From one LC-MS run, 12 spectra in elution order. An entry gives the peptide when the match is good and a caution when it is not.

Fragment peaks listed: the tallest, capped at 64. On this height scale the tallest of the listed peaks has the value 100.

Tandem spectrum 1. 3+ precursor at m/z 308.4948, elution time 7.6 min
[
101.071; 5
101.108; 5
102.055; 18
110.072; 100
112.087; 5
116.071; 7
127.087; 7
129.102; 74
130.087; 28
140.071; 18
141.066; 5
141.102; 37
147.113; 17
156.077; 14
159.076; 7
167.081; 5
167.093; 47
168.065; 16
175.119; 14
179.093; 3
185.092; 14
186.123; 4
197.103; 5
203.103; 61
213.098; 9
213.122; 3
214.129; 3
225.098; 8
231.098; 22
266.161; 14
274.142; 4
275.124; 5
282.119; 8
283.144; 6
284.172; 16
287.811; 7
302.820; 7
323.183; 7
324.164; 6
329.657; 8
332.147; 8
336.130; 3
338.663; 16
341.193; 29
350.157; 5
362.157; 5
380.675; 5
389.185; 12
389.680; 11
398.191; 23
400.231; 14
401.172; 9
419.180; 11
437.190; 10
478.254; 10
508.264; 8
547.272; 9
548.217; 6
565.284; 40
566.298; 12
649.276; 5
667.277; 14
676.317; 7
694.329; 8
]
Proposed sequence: KTESHH[Carbamidomethyl]K (45%) or KTESH[Carbamidomethyl]HK (30%)
Peak labels under the best match: 147.113 is y(1) +K | 341.193 is y(2) +H[Carbamidomethyl] | 478.254 is y(3) +H | 565.284 is y(4) +S | 283.144 is y(4)^2 | 694.329 is y(5) +E | 398.191 is y(6)^2 +T | 389.185 is b(6)^2 | 129.102 is y(1)-18 | 130.087 is y(1)-17 | 323.183 is y(2)-18 | 324.164 is y(2)-17 | 547.272 is y(4)-18 | 274.142 is y(4)-18^2 | 676.317 is y(5)-18 | 338.663 is y(5)-18^2 | 389.680 is y(6)-17^2 | 213.122 is b(2)-17 | 380.675 is b(6)-17^2 | 101.108 is a(1) | 302.820 is p-17^3 | 419.180 is int. SHH[Carbamidomethyl] | 548.217 is int. ESHH[Carbamidomethyl] | 102.055 is immonium E | 110.072 is immonium H

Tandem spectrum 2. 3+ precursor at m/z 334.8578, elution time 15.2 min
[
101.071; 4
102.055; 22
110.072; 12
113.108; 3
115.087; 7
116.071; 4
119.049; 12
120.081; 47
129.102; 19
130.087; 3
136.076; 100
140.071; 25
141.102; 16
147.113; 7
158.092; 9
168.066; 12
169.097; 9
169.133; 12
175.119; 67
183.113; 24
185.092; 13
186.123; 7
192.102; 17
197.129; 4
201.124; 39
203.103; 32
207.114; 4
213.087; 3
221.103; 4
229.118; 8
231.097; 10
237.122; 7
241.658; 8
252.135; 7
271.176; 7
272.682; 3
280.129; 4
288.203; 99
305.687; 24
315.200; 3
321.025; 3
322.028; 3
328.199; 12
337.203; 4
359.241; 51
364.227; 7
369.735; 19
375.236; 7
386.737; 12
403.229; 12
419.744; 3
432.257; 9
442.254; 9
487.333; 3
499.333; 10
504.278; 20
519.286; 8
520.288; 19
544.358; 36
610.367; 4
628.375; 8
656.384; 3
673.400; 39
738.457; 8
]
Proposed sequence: TEVEK[Carbamidomethyl]AIR (75%)
Peak labels: 175.119 is y(1) +R | 288.203 is y(2) +I | 359.241 is y(3) +A | 544.358 is y(4) +K[Carbamidomethyl] | 272.682 is y(4)^2 | 673.400 is y(5) +E | 337.203 is y(5)^2 | 386.737 is y(6)^2 +V | 231.097 is b(2) +TE | 158.092 is y(1)-17 | 271.176 is y(2)-17 | 328.199 is y(5)-18^2 | 442.254 is y(7)-18^2 | 213.087 is b(2)-18 | 203.103 is a(2) | 102.055 is immonium E

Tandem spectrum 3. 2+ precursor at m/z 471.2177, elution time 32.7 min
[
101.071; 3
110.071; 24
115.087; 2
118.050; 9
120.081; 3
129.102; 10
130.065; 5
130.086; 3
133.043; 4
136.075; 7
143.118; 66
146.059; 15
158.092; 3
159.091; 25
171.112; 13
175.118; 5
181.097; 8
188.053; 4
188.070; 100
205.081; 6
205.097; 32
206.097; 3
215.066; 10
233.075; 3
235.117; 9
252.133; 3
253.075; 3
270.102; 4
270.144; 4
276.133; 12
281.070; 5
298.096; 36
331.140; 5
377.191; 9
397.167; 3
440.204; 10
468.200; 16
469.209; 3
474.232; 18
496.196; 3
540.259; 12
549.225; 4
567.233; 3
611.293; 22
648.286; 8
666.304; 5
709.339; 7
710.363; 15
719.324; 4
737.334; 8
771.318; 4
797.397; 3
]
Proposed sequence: AVC[Carbamidomethyl]HPTAW (98%)
Peak labels: 205.097 is y(1) +W | 276.133 is y(2) +A | 474.232 is y(4) +PT | 611.293 is y(5) +H | 771.318 is y(6) +C[Carbamidomethyl] | 171.112 is b(2) +AV | 331.140 is b(3) +C[Carbamidomethyl] | 468.200 is b(4) +H | 666.304 is b(6) +PT | 737.334 is b(7) +A | 648.286 is b(6)-18 | 719.324 is b(7)-18 | 143.118 is a(2) | 440.204 is a(4) | 709.339 is a(7) | 235.117 is int. HP | 252.133 is int. PTA-18 | 270.102 is int. C[Carbamidomethyl]H-28 | 270.144 is int. PTA | 298.096 is int. C[Carbamidomethyl]H | 496.196 is int. C[Carbamidomethyl]HPT | 110.071 is immonium H | 133.043 is immonium C(cam) | 159.091 is immonium W

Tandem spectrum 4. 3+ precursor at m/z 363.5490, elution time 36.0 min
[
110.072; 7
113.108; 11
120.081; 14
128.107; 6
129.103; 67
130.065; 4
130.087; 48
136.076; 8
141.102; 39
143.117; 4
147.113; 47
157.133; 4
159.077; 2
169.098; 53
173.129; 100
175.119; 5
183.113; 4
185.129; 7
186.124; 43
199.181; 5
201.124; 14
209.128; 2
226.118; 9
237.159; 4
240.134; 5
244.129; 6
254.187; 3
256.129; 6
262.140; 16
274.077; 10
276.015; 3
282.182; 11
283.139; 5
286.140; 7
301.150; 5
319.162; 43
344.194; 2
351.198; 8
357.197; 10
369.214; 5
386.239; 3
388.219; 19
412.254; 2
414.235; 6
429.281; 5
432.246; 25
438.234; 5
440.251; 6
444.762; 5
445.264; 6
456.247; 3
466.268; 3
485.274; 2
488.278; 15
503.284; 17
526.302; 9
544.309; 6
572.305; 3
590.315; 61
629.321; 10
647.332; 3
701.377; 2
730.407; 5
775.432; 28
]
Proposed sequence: ISLK[Carbamidomethyl]SALGDK (75%)
Peak labels: 147.113 is y(1) +K | 262.140 is y(2) +D | 319.162 is y(3) +G | 432.246 is y(4) +L | 503.284 is y(5) +A | 590.315 is y(6) +S | 775.432 is y(7) +K[Carbamidomethyl] | 388.219 is y(7)^2 | 444.762 is y(8)^2 +L | 488.278 is y(9)^2 +S | 201.124 is b(2) +IS | 129.103 is y(1)-18 | 130.087 is y(1)-17 | 244.129 is y(2)-18 | 301.150 is y(3)-18 | 414.235 is y(4)-18 | 485.274 is y(5)-18 | 572.305 is y(6)-18 | 183.113 is b(2)-18 | 173.129 is a(2) | 157.133 is int. AL-28 | 159.077 is int. SA | 185.129 is int. AL | 286.140 is int. LGD | 344.194 is int. K[Carbamidomethyl]SA | 386.239 is int. SLK[Carbamidomethyl] | 445.264 is y(8)^2 isotope

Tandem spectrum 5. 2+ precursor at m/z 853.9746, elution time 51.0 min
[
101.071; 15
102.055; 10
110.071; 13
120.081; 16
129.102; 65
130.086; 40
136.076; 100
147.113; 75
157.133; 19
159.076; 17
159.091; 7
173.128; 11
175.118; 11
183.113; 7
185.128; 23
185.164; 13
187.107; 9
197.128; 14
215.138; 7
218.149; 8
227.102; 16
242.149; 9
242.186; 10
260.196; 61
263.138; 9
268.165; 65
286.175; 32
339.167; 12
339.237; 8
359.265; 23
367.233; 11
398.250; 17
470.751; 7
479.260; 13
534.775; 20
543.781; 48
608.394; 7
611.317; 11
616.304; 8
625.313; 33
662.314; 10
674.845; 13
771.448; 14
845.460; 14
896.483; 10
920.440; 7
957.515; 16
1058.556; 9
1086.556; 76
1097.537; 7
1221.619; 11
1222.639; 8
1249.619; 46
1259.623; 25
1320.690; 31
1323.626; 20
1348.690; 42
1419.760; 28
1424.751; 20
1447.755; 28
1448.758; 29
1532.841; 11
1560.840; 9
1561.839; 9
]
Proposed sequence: QLRPLYE[Carbamidomethyl]EYVVLK (75%)
Peak labels: 147.113 is y(1) +K | 260.196 is y(2) +L | 359.265 is y(3) +V | 242.149 is b(2) +QL | 398.250 is b(3) +R | 771.448 is b(6) +PLY | 957.515 is b(7) +E[Carbamidomethyl] | 479.260 is b(7)^2 | 1086.556 is b(8) +E | 543.781 is b(8)^2 | 1249.619 is b(9) +Y | 625.313 is b(9)^2 | 1348.690 is b(10) +V | 674.845 is b(10)^2 | 1447.755 is b(11) +V | 1560.840 is b(12) +L | 129.102 is y(1)-18 | 130.086 is y(1)-17 | 242.186 is y(2)-18 | 470.751 is b(7)-17^2 | 534.775 is b(8)-18^2 | 616.304 is b(9)-18^2 | 101.071 is a(1) | 1058.556 is a(8) | 1221.619 is a(9) | 1320.690 is a(10) | 1419.760 is a(11) | 1532.841 is a(12) | 845.460 is p-17^2 | 263.138 is int. YV | 102.055 is immonium E | 136.076 is immonium Y | 1448.758 is b(11) isotope | 1561.839 is b(12) isotope

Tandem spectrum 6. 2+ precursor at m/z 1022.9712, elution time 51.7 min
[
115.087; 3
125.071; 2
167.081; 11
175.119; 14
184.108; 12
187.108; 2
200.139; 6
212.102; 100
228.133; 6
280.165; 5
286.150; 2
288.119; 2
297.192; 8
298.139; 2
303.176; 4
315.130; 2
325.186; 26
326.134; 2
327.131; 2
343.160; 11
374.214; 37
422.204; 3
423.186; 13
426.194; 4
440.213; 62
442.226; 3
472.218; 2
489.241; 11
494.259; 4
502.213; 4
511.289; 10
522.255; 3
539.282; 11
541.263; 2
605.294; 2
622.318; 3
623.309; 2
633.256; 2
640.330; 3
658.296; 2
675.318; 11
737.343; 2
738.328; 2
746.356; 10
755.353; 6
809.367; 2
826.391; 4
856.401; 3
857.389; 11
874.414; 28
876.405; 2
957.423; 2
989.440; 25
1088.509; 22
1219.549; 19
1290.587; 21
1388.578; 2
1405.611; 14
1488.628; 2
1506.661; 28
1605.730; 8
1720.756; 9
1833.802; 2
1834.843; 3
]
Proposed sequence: PNIDVTDAMVDQAWDAQR (98%)
Peak labels: 175.119 is y(1) +R | 303.176 is y(2) +Q | 374.214 is y(3) +A | 489.241 is y(4) +D | 675.318 is y(5) +W | 746.356 is y(6) +A | 874.414 is y(7) +Q | 989.440 is y(8) +D | 1088.509 is y(9) +V | 1219.549 is y(10) +M | 1290.587 is y(11) +A | 1405.611 is y(12) +D | 1506.661 is y(13) +T | 1605.730 is y(14) +V | 1720.756 is y(15) +D | 212.102 is b(2) +PN | 325.186 is b(3) +I | 440.213 is b(4) +D | 539.282 is b(5) +V | 640.330 is b(6) +T | 755.353 is b(7) +D | 826.391 is b(8) +A | 957.423 is b(9) +M | 286.150 is y(2)-17 | 472.218 is y(4)-17 | 658.296 is y(5)-17 | 856.401 is y(7)-18 | 857.389 is y(7)-17 | 1388.578 is y(12)-17 | 422.204 is b(4)-18 | 423.186 is b(4)-17 | 522.255 is b(5)-17 | 622.318 is b(6)-18 | 737.343 is b(7)-18 | 738.328 is b(7)-17 | 809.367 is b(8)-17 | 184.108 is a(2) | 297.192 is a(3) | 511.289 is a(5) | 200.139 is int. NI-28 | 228.133 is int. NI | 288.119 is int. TDA | 315.130 is int. DQA | 343.160 is int. NID | 442.226 is int. NIDV

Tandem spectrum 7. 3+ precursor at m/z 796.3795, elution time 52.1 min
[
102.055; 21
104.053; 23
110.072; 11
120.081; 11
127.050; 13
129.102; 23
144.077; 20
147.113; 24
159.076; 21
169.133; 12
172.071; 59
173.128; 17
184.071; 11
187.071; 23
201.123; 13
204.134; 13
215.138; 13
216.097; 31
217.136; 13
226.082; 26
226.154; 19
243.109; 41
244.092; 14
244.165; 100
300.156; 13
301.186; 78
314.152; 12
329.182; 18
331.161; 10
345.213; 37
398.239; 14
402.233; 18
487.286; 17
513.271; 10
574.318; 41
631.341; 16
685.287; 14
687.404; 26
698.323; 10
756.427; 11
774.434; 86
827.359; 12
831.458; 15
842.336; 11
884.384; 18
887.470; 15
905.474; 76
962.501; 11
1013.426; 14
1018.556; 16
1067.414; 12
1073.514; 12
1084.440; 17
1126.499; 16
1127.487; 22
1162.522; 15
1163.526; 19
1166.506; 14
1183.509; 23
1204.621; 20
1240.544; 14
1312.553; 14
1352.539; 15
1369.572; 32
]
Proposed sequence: NGANEGFH[Carbamidomethyl]EAVGEIMSLSAATPK (40%) or NGANEGFHE[Carbamidomethyl]AVGEIMSLSAATPK (15%) or NGANE[Carbamidomethyl]GFHEAVGEIMSLSAATPK (15%)
Peak labels under the best match: 147.113 is y(1) +K | 244.165 is y(2) +P | 345.213 is y(3) +T | 487.286 is y(5) +AA | 574.318 is y(6) +S | 687.404 is y(7) +L | 774.434 is y(8) +S | 905.474 is y(9) +M | 1018.556 is y(10) +I | 1204.621 is y(12) +GE | 172.071 is b(2) +NG | 243.109 is b(3) +A | 1084.440 is b(10) | 1183.509 is b(11) +V | 1369.572 is b(13) +GE | 685.287 is b(13)^2 | 129.102 is y(1)-18 | 226.154 is y(2)-18 | 398.239 is y(4)-18 | 756.427 is y(8)-18 | 887.470 is y(9)-18 | 226.082 is b(3)-17 | 1067.414 is b(10)-17 | 1352.539 is b(13)-17 | 144.077 is a(2) | 159.076 is int. SA | 173.128 is int. SL-28 | 187.071 is int. EG | 201.123 is int. SL | 216.097 is int. NE-28 | 244.092 is int. NE | 300.156 is int. EAV | 331.161 is int. SAAT | 102.055 is immonium E | 104.053 is immonium M | 110.072 is immonium H | 120.081 is immonium F

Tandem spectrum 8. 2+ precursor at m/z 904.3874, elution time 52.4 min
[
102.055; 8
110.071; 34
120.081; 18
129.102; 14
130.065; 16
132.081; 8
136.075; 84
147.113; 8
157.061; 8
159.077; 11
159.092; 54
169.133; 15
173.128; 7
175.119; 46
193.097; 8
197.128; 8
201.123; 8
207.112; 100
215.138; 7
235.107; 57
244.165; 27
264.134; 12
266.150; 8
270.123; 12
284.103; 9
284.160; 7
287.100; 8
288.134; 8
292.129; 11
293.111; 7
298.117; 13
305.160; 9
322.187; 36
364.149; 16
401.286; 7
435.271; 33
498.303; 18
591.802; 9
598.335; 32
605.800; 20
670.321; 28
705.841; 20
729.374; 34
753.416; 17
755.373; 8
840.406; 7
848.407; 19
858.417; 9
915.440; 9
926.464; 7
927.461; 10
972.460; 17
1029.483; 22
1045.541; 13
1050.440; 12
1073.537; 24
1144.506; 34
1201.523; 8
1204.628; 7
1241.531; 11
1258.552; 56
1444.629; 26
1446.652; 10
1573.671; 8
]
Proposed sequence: AYEWND[Carbamidomethyl]NEMYLFR (60%) or AYEWNDNE[Carbamidomethyl]MYLFR (10%)
Peak labels under the best match: 175.119 is y(1) +R | 322.187 is y(2) +F | 435.271 is y(3) +L | 598.335 is y(4) +Y | 729.374 is y(5) +M | 858.417 is y(6) +E | 972.460 is y(7) +N | 1144.506 is y(8) +D[Carbamidomethyl] | 1258.552 is y(9) +N | 1444.629 is y(10) +W | 1573.671 is y(11) +E | 235.107 is b(2) +AY | 364.149 is b(3) +E | 305.160 is y(2)-17 | 840.406 is y(6)-18 | 1241.531 is y(9)-17 | 207.112 is a(2) | 287.100 is int. ND[Carbamidomethyl] | 293.111 is int. YE | 102.055 is immonium E | 120.081 is immonium F | 136.075 is immonium Y | 159.092 is immonium W

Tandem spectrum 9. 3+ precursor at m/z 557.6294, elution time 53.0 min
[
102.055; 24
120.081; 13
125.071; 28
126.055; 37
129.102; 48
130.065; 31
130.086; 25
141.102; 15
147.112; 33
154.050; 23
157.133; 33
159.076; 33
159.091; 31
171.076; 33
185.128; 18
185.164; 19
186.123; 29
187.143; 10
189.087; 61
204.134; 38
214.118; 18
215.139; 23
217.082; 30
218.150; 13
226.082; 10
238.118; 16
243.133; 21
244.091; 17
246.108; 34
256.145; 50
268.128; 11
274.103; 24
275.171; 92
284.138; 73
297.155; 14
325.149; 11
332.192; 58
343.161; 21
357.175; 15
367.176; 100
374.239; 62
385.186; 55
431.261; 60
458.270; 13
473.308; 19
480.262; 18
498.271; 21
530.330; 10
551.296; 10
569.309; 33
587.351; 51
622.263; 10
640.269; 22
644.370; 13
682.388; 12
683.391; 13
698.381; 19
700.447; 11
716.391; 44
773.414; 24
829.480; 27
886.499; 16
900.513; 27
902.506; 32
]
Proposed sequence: [Carbamidomethyl]-SEPWTLALENVVGAK (55%) or SE[Carbamidomethyl]PWTLALENVVGAK (15%)
Peak labels under the best match: 147.112 is y(1) +K | 218.150 is y(2) +A | 275.171 is y(3) +G | 374.239 is y(4) +V | 473.308 is y(5) +V | 587.351 is y(6) +N | 716.391 is y(7) +E | 829.480 is y(8) +L | 900.513 is y(9) +A | 274.103 is b(2) +[Carbamidomethyl]-SE | 129.102 is y(1)-18 | 130.086 is y(1)-17 | 698.381 is y(7)-18 | 640.269 is b(5)-18 | 246.108 is a(2) | 343.161 is a(3) | 357.175 is int. LEN | 367.176 is int. PWT-18 | 385.186 is int. PWT | 498.271 is int. PWTL | 569.309 is int. PWTLA | 682.388 is int. PWTLAL | 102.055 is immonium E | 159.091 is immonium W

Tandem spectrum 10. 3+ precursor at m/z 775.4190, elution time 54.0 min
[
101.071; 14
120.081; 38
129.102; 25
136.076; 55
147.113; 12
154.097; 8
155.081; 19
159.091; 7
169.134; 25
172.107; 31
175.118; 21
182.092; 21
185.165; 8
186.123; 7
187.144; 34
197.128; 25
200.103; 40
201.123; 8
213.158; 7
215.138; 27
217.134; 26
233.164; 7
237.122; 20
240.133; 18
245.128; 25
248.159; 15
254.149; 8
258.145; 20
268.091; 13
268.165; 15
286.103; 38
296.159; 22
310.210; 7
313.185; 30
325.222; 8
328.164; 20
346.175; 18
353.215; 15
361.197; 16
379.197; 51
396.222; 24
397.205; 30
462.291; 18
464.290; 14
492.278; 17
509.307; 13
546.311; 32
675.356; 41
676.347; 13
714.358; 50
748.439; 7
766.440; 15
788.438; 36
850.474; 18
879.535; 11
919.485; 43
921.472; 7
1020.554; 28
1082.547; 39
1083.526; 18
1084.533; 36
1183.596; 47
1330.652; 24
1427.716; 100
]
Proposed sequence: QALTIVGTLPFTYMLEK[Carbamidomethyl]WR (85%)
Peak labels: 175.118 is y(1) +R | 361.197 is y(2) +W | 546.311 is y(3) +K[Carbamidomethyl] | 675.356 is y(4) +E | 788.438 is y(5) +L | 919.485 is y(6) +M | 1082.547 is y(7) +Y | 1183.596 is y(8) +T | 1330.652 is y(9) +F | 1427.716 is y(10) +P | 714.358 is y(10)^2 | 200.103 is b(2) +QA | 313.185 is b(3) +L | 182.092 is b(2)-18 | 296.159 is b(3)-17 | 396.222 is b(4)-18 | 397.205 is b(4)-17 | 509.307 is b(5)-18 | 766.440 is b(8)-18 | 879.535 is b(9)-18 | 101.071 is a(1) | 172.107 is a(2) | 185.165 is int. IV-28 | 187.144 is int. LT-28 | 197.128 is int. LT-18 | 213.158 is int. IV | 215.138 is int. LT | 217.134 is int. PF-28 | 240.133 is int. VGT-18 | 245.128 is int. PF | 258.145 is int. VGT | 328.164 is int. PFT-18 | 346.175 is int. PFT | 120.081 is immonium F | 136.076 is immonium Y | 159.091 is immonium W

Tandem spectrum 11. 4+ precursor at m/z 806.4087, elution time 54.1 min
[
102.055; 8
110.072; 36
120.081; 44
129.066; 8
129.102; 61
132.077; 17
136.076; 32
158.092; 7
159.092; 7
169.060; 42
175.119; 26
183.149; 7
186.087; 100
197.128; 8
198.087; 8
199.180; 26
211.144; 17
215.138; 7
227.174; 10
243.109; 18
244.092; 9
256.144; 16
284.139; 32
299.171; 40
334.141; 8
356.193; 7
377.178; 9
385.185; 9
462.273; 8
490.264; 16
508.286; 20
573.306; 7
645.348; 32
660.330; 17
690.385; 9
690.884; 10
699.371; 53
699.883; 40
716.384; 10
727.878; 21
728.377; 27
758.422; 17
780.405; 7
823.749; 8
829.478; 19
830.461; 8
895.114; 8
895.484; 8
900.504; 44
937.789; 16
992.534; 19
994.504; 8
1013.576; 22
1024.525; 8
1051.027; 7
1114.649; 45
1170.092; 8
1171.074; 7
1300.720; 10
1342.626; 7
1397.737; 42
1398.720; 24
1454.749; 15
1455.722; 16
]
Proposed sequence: GQLIEDVEH[Carbamidomethyl]TFEEIKPLYEHLHAYVR (10%) or GQLIEDVEHTFEEIK[Carbamidomethyl]PLYEHLHAYVR (10%) or GQLIEDVEHTFE[Carbamidomethyl]EIKPLYEHLHAYVR (5%) or GQLIEDVEHTFEE[Carbamidomethyl]IKPLYEHLHAYVR (5%)
Peak labels under the best match: 175.119 is y(1) +R | 508.286 is y(4) +AYV | 645.348 is y(5) +H | 758.422 is y(6) +L | 895.484 is y(7) +H | 1024.525 is y(8) +E | 1397.737 is y(11) +PLY | 699.371 is y(11)^2 | 1170.092 is y(18)^2 | 780.405 is y(18)^3 | 937.789 is y(22)^3 | 186.087 is b(2) +GQ | 299.171 is b(3) +L | 169.060 is b(2)-17 | 158.092 is a(2) | 183.149 is int. PL-28 | 199.180 is int. LI-28 | 211.144 is int. PL | 227.174 is int. LI | 102.055 is immonium E | 110.072 is immonium H | 120.081 is immonium F | 136.076 is immonium Y

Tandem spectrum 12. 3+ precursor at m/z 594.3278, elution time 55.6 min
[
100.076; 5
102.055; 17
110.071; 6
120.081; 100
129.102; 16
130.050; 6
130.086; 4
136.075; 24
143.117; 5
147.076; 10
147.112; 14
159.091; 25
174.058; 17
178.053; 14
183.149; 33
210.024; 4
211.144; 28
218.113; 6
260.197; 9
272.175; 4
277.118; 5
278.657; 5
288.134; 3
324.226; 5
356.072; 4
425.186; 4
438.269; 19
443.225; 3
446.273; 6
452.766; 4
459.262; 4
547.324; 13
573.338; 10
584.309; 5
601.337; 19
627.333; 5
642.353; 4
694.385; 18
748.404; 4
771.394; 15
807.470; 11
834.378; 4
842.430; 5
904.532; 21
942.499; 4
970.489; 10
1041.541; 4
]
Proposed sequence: PLLNYFEPLFTWLK (99%)
Peak labels: 147.112 is y(1) +K | 260.197 is y(2) +L | 446.273 is y(3) +W | 547.324 is y(4) +T | 694.385 is y(5) +F | 807.470 is y(6) +L | 904.532 is y(7) +P | 452.766 is y(7)^2 | 211.144 is b(2) +PL | 324.226 is b(3) +L | 438.269 is b(4) +N | 601.337 is b(5) +Y | 748.404 is b(6) +F | 129.102 is y(1)-18 | 130.086 is y(1)-17 | 584.309 is b(5)-17 | 183.149 is a(2) | 573.338 is a(5) | 277.118 is int. FE | 288.134 is int. TW | 459.262 is int. PLFT | 102.055 is immonium E | 120.081 is immonium F | 136.075 is immonium Y | 159.091 is immonium W

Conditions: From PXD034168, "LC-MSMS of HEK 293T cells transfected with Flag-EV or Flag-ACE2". Sample species: Homo sapiens. The proteins were cleaved with trypsin. Fragment spectra were generated by HCD and measured on Q Exactive HF.